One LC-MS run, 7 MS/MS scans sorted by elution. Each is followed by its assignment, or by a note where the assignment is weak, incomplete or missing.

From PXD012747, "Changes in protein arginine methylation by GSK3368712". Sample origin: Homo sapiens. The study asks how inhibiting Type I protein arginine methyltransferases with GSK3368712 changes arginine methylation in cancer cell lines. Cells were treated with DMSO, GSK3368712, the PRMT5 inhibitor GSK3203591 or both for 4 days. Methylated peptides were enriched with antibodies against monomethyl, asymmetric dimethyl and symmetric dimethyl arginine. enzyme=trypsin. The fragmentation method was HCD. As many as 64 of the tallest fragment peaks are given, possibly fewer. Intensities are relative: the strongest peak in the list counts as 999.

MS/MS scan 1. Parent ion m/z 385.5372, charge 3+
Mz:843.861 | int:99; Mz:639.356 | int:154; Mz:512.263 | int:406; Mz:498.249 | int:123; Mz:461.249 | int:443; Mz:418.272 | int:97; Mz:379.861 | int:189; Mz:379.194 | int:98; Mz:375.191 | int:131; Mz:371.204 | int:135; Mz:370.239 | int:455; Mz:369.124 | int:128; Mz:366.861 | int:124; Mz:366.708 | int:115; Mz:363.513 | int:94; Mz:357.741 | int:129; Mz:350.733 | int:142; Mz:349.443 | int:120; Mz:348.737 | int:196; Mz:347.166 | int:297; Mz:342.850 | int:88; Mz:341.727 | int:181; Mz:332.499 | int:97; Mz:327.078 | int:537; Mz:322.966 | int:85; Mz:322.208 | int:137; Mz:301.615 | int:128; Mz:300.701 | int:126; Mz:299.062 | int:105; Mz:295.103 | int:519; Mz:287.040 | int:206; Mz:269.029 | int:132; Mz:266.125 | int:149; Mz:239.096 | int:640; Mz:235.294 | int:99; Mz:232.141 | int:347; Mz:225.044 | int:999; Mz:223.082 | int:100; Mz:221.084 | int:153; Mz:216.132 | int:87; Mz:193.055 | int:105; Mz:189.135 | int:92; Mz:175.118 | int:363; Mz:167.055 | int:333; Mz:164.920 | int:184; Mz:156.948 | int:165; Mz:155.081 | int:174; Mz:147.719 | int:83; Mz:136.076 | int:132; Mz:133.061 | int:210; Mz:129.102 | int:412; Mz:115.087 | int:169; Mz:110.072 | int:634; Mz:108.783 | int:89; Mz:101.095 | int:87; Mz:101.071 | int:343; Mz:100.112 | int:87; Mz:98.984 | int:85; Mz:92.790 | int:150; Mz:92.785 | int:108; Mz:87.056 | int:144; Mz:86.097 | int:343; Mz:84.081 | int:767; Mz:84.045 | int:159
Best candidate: unidentified

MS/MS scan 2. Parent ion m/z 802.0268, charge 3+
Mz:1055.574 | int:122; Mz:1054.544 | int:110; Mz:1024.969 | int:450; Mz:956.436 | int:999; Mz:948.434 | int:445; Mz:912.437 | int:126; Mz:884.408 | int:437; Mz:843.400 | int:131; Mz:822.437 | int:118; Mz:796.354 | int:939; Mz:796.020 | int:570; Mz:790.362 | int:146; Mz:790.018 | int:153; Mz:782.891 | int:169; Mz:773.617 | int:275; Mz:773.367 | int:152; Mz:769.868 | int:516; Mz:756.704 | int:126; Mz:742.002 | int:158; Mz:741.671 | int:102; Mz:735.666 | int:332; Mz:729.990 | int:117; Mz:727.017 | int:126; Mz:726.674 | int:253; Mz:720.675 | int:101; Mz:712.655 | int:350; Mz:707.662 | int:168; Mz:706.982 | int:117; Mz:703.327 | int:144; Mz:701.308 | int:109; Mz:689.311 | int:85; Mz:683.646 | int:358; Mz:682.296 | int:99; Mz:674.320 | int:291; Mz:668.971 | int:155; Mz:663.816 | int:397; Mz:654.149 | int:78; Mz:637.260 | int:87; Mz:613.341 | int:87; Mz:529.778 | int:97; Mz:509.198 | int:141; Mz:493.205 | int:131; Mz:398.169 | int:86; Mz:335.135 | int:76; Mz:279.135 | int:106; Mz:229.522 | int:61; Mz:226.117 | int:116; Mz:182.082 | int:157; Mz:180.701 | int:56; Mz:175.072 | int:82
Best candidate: no peptide assigned

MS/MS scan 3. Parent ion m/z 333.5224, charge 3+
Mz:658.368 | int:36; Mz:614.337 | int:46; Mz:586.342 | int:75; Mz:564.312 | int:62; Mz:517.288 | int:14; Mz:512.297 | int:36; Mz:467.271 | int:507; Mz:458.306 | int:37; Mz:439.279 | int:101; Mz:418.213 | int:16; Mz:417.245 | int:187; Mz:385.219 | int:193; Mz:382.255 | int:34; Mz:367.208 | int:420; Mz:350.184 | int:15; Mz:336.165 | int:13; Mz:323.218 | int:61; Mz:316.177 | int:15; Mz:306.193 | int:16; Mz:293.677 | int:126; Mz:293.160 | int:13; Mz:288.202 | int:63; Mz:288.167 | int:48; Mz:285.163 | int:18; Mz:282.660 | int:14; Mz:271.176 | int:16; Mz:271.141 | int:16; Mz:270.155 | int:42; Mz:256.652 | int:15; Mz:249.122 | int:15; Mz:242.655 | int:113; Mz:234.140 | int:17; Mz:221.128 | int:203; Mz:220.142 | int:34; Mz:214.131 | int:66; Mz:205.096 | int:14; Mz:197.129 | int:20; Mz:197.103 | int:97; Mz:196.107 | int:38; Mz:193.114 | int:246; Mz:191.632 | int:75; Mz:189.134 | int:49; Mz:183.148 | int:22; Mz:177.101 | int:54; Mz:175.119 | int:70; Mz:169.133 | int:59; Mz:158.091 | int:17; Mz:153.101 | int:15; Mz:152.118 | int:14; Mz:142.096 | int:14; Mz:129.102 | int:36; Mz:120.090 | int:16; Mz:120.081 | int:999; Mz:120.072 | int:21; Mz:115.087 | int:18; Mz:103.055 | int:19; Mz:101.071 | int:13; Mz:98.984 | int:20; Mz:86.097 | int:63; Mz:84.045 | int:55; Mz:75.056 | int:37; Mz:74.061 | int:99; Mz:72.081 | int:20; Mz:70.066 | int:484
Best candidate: unknown

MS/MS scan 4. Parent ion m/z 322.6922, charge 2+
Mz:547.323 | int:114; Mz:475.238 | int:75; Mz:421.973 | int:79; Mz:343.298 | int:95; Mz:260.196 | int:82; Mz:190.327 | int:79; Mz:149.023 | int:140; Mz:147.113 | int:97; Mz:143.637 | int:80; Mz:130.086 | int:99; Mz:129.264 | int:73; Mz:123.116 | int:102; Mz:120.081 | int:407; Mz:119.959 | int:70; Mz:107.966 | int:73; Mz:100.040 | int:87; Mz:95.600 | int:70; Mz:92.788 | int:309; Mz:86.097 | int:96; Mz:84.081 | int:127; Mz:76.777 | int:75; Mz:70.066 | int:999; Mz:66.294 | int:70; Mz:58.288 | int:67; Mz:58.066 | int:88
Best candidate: unidentified

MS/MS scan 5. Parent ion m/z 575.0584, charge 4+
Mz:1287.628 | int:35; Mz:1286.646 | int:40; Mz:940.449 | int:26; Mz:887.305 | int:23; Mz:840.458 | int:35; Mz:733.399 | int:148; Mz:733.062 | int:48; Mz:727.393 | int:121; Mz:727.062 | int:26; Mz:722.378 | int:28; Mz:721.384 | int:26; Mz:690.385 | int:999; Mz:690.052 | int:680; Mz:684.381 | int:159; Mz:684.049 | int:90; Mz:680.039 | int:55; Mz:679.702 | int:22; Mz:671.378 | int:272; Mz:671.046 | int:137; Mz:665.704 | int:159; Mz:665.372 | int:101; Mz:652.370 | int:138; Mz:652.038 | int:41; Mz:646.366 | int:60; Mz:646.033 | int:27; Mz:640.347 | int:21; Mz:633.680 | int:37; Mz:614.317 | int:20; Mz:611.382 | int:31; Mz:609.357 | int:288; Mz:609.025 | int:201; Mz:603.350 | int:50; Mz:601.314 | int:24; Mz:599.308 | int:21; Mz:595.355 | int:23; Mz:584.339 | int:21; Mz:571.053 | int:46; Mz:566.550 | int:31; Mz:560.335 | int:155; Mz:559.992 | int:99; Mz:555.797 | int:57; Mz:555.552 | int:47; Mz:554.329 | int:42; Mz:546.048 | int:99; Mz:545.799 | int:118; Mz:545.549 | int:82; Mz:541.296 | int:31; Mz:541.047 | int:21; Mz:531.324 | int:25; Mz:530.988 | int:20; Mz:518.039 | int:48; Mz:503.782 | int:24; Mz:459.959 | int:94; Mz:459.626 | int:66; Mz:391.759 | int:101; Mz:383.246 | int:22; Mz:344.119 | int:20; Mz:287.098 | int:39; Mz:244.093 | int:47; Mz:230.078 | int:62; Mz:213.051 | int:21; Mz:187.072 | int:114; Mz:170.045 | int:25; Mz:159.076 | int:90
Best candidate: not identified

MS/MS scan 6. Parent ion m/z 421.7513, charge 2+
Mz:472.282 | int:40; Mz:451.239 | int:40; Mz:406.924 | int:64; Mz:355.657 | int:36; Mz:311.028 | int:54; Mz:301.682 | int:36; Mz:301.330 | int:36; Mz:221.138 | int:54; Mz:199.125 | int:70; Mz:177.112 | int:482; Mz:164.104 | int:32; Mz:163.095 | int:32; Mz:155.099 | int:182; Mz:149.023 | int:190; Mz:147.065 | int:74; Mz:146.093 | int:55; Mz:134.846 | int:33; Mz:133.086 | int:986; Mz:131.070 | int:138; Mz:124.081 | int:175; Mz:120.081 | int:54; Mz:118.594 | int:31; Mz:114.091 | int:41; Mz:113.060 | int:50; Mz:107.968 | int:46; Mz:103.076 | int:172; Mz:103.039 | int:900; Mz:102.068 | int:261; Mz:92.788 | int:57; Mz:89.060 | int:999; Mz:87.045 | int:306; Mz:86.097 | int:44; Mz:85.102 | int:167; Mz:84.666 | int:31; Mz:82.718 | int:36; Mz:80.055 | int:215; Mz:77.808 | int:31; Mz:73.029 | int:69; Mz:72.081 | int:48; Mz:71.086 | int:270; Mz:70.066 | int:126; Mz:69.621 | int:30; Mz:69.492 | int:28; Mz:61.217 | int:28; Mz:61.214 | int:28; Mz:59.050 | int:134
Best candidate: no peptide assigned

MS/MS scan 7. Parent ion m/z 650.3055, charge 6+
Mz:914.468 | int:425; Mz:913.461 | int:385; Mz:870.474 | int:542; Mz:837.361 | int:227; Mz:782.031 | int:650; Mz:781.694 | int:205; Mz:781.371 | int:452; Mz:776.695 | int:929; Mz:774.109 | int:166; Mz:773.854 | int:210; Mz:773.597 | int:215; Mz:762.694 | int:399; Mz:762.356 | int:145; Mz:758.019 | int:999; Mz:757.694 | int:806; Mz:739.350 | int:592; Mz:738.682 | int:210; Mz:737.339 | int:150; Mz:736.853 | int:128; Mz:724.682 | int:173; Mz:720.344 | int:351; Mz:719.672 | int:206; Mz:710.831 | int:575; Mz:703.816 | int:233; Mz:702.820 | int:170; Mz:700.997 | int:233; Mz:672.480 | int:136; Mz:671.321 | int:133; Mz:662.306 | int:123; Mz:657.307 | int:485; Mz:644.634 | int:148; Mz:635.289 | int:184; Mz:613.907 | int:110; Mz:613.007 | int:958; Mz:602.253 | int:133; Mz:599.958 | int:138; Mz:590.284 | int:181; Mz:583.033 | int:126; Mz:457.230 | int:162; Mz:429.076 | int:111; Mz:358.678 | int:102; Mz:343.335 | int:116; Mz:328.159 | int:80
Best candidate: no reliable match